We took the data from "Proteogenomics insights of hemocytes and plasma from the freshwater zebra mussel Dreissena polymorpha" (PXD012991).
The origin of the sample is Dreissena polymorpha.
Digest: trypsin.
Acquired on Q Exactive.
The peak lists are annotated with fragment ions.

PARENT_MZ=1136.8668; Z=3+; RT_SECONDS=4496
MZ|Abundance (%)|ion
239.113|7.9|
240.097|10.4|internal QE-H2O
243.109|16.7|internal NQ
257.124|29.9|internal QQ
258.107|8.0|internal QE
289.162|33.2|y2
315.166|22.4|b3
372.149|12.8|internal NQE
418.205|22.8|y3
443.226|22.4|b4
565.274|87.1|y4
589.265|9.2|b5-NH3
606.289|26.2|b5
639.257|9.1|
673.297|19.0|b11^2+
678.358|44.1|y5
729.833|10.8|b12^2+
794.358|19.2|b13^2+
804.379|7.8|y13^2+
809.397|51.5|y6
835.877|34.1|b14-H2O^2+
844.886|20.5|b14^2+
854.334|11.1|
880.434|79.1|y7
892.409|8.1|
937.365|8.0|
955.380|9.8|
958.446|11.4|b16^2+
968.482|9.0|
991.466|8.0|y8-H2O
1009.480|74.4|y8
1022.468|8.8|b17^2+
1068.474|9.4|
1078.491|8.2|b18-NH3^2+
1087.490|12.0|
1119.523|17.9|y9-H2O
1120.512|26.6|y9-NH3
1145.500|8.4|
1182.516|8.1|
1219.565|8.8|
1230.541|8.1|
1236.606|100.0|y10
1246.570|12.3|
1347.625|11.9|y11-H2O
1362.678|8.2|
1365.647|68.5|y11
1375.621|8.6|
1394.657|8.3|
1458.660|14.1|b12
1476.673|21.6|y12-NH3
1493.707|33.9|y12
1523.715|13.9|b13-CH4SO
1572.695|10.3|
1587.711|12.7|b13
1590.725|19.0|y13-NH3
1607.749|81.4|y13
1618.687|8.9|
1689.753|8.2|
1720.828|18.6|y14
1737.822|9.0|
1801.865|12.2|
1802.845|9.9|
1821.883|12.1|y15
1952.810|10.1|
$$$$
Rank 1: SVQQYKPHM(+15.99)DDLETINQEVQEAMIFENR, near certain
Formula: C145H226N40O51S2
Theoretical neutral mass: 3407.5762 Da
Error: +0.7 ppm
Share of listed intensity explained: 84%
Cleavages seen: 18 of 27
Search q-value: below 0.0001
Protein's organism: Dreissena polymorpha
Measured neutral mass: 3407.579 Da
Order not fixed by the main ion series: S1-Q3, K6-D11, V19-Q20, N27-R28